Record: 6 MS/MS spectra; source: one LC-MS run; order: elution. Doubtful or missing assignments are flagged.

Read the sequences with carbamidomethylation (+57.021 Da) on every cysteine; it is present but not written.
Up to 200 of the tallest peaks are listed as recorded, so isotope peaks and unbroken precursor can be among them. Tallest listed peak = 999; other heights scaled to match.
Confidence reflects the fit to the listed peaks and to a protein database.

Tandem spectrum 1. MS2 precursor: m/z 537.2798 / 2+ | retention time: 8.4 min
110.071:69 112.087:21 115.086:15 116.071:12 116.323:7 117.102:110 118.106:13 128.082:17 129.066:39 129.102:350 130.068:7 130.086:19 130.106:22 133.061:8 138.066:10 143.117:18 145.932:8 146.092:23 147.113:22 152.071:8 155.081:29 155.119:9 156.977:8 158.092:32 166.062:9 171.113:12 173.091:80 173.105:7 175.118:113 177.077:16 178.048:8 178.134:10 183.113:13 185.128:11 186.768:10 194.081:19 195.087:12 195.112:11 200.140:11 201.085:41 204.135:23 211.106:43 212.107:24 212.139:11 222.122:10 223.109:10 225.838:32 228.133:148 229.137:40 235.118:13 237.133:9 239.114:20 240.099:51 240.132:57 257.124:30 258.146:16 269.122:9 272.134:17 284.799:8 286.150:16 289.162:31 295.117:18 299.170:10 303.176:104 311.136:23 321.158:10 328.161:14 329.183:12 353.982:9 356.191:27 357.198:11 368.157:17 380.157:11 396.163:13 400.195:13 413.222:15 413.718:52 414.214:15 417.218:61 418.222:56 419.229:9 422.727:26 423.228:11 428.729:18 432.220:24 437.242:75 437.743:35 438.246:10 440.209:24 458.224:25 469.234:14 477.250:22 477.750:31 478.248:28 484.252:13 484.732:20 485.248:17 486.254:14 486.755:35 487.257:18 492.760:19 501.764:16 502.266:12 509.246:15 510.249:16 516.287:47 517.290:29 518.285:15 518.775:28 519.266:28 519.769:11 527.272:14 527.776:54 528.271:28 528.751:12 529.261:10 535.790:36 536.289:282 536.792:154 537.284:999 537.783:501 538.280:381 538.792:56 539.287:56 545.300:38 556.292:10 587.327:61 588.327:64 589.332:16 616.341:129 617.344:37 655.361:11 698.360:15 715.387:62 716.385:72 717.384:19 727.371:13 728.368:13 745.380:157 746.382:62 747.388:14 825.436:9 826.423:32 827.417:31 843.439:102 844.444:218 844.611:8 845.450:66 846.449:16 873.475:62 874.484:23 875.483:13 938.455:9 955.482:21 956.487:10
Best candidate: AEKEALEQR
Probability correct: 0.99
Share of listed intensity explained: 45%; Backbone bonds with an ion: 8 of 8; From protein: Chromatin-remodeling ATPase INO80 (INO80, Q9ULG1); Residues: 361-369
Explained peaks:
ion	m/z
immonium R-NH3	112.087
y1-NH3	158.092
a2	173.091
y1	175.118
b2	201.085
y2-NH3	286.150
y2	303.176
b3	329.183
y3-H2O	414.214
y7-NH3²⁺	428.729
y3	432.220
y7²⁺	437.242
y7²⁺+i	437.743
y7²⁺+2i	438.246
b4-H2O	440.209
b4	458.224
y8-H2O²⁺	492.760
y8²⁺	501.764
y8²⁺+i	502.266
prec-H2O²⁺	528.271
b5	529.261
prec²⁺	537.284
prec²⁺+i	537.783
prec²⁺+2i	538.280
y4	545.300
y5	616.341
y5+i	617.344
y6-H2O	727.371
y6	745.380
y6+i	746.382
y6+2i	747.388
y7	873.475
y7+i	874.484
y7+2i	875.483

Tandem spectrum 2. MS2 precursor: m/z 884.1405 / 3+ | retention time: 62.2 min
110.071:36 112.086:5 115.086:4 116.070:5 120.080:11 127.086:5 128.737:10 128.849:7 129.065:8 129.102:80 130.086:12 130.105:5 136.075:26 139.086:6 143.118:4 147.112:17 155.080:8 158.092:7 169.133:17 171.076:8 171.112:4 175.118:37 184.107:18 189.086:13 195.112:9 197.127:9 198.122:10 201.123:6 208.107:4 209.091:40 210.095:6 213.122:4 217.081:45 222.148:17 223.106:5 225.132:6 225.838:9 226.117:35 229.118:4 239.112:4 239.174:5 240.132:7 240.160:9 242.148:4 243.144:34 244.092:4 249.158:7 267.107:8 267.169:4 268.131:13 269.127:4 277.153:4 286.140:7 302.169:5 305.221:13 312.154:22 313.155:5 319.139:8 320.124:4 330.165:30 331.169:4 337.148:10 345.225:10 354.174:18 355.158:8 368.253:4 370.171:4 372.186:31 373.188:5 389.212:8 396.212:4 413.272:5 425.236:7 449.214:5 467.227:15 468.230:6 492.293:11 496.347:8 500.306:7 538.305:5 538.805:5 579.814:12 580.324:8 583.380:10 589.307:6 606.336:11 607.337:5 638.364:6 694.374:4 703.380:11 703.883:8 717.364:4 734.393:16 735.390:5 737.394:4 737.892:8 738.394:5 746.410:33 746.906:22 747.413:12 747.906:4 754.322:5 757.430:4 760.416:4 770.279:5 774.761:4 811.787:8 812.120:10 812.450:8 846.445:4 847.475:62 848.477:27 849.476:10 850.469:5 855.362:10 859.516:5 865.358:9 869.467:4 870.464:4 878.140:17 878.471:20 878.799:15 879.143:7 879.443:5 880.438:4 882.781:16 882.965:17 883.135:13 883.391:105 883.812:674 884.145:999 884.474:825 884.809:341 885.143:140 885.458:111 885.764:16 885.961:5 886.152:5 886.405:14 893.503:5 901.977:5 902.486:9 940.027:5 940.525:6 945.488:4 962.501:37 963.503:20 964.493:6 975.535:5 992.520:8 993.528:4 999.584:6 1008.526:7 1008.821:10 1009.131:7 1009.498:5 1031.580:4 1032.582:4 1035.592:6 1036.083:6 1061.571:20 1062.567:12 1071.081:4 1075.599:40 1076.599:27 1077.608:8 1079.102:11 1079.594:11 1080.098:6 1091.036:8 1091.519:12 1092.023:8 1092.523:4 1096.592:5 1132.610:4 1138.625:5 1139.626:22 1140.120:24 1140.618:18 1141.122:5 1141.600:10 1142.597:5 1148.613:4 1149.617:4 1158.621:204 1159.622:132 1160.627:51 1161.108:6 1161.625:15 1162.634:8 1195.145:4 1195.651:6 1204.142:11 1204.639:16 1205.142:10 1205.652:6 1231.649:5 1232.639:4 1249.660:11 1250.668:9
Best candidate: none found

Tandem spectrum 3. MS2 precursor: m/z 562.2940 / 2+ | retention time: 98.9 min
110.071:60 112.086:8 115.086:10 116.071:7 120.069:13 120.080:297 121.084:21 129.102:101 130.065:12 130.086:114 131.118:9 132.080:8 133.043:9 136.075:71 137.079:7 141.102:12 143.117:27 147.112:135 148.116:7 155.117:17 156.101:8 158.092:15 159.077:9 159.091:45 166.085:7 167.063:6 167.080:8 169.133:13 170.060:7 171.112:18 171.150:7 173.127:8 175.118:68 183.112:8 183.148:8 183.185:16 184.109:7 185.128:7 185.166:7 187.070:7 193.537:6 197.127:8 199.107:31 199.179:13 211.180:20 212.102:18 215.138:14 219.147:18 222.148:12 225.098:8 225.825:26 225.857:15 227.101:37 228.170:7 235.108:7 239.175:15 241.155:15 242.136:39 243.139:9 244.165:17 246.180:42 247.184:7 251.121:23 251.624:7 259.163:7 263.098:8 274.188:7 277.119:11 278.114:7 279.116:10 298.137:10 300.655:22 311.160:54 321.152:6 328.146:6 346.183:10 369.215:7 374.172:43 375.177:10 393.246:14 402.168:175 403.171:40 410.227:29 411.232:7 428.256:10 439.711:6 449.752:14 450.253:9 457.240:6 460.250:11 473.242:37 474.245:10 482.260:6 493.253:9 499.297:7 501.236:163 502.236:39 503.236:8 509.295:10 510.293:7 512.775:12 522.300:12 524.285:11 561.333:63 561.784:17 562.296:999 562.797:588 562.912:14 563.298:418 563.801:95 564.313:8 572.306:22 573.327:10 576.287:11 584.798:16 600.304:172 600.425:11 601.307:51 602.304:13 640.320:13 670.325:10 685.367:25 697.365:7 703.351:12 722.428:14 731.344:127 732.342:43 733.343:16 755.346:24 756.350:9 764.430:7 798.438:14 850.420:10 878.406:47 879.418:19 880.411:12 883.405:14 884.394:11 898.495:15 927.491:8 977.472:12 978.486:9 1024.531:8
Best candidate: none found

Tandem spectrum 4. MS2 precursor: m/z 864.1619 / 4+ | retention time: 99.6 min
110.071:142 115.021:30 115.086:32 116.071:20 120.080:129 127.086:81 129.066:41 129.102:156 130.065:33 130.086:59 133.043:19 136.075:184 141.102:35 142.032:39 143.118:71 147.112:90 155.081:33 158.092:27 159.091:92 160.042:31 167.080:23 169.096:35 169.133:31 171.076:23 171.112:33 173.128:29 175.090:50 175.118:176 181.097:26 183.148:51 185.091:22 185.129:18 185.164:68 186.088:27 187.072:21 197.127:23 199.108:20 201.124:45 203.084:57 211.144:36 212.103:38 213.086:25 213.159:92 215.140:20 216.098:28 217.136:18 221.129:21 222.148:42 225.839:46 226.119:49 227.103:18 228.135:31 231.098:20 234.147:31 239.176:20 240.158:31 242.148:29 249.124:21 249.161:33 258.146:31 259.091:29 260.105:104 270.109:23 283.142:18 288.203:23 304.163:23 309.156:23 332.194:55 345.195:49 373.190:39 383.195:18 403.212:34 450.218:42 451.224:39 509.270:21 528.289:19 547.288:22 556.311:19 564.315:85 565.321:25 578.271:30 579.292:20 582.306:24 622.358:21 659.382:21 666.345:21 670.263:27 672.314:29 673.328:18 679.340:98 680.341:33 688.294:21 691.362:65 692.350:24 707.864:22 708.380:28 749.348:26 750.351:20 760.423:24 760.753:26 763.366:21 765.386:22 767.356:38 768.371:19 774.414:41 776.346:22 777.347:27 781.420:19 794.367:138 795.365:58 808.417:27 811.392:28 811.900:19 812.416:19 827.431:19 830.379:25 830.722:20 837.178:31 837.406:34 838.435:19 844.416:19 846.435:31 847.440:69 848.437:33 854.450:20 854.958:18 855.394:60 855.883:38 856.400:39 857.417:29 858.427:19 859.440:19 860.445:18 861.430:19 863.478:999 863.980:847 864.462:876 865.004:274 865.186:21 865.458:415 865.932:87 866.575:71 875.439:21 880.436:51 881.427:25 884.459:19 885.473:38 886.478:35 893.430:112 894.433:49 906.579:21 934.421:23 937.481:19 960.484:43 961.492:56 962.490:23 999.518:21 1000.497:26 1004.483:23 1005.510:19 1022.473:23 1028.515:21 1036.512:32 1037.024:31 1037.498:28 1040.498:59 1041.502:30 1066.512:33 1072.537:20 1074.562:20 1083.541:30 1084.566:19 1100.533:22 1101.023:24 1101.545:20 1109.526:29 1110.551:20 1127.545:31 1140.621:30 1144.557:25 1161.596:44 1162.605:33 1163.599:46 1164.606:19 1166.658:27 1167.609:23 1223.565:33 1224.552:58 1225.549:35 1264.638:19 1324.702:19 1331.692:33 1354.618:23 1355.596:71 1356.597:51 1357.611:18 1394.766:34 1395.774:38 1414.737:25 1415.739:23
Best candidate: EEPPNSLLGETSGAGSSGMLNTYSLNGVLQSESK
Probability correct: 0.90
Share of listed intensity explained: 12%; Backbone bonds with an ion: 15 of 33; From protein: Chromatin-remodeling ATPase INO80 (INO80, Q9ULG1); Residues: 74-107
Explained peaks:
ion	m/z
y1-H2O	129.102
y1-NH3	130.086
immonium Y	136.075
y1	147.112
a2	231.098
y2	234.147
b2	259.091
y4	450.218
y5	578.271
y6	691.362
b7-H2O	749.348
b7-H2O+i	750.351
b7	767.356
y8	847.440
y8+i	848.437
b8	880.436
y9	961.492
y9+i	962.490
y20²⁺	1036.512
b10	1066.512
y10	1074.562
y22²⁺	1100.533
y11	1161.596
y11+i	1162.605
y11+2i	1163.599
y11+3i	1164.606

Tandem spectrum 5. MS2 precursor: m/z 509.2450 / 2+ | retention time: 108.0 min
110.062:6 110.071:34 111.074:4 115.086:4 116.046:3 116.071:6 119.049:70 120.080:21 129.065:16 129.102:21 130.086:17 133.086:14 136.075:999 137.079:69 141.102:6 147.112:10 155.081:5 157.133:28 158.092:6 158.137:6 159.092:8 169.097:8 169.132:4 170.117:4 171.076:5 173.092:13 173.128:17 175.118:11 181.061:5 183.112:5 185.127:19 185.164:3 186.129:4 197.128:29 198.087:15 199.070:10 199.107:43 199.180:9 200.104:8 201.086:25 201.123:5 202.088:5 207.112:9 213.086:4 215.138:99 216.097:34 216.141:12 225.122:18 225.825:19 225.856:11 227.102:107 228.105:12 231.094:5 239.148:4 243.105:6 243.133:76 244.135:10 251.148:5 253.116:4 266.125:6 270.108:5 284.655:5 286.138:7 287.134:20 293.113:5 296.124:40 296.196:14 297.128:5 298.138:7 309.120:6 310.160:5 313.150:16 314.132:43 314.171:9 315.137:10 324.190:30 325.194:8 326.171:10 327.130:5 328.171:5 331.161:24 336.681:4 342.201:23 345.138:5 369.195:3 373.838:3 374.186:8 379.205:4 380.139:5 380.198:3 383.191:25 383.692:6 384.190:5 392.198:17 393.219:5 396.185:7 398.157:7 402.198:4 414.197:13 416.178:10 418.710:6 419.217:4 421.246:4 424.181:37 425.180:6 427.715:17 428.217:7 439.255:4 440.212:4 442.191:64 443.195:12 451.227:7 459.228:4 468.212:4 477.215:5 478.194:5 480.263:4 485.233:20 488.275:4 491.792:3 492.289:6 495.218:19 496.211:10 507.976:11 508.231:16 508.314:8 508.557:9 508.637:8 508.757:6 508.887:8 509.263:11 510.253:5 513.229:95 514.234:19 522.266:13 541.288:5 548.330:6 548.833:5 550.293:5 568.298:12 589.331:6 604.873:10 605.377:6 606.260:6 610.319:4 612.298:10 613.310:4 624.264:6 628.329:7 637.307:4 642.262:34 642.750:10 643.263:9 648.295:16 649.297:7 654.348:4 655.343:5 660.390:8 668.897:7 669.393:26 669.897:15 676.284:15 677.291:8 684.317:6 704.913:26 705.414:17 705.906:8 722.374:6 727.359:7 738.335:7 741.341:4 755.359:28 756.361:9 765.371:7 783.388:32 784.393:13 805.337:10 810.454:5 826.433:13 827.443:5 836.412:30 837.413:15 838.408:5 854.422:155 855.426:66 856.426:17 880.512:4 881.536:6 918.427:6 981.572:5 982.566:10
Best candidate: none found

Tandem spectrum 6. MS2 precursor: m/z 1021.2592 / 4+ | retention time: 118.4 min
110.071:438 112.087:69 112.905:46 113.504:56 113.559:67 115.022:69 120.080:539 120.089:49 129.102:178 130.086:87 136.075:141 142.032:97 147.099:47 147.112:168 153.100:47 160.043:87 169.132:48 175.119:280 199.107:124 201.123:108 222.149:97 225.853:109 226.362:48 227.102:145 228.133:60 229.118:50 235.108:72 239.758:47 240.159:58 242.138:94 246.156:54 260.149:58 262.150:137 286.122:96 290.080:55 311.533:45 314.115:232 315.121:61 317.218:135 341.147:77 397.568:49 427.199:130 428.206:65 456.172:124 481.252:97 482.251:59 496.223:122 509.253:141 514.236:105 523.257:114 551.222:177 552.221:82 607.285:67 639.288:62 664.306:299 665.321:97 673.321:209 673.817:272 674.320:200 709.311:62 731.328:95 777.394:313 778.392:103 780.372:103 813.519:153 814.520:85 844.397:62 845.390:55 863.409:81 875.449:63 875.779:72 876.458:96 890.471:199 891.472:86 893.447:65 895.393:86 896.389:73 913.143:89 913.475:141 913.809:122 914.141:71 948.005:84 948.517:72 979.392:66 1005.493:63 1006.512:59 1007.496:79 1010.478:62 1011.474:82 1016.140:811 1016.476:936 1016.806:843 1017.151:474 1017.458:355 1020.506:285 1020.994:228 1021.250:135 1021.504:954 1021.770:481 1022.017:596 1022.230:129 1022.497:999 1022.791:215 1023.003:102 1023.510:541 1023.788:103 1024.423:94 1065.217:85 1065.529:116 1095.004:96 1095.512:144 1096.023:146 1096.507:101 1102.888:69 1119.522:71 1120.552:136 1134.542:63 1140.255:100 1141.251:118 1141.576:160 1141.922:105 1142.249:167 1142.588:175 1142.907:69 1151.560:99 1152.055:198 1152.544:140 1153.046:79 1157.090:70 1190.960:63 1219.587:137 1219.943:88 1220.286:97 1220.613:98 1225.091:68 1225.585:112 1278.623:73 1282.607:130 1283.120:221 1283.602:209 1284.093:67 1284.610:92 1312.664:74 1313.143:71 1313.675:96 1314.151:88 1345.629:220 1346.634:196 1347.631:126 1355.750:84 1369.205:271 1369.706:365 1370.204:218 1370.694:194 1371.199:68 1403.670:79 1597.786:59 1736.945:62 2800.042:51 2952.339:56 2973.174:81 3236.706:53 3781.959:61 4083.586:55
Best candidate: not identified

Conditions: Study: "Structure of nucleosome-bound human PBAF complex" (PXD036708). The origin of the sample is Homo sapiens. Structural study of the recombinant 13-subunit human PBAF chromatin remodeling complex bound to an in vitro acetylated nucleosome in the ADP-BeF3 state. Cross-linking mass spectrometry of the PBAF-nucleosome complex supported cryo-EM model building; the three runs are repeat injections of one cross-linked sample. Proteins were subjected to digestion with trypsin. Peptides were fragmented with HCD and the spectra were recorded on Q Exactive.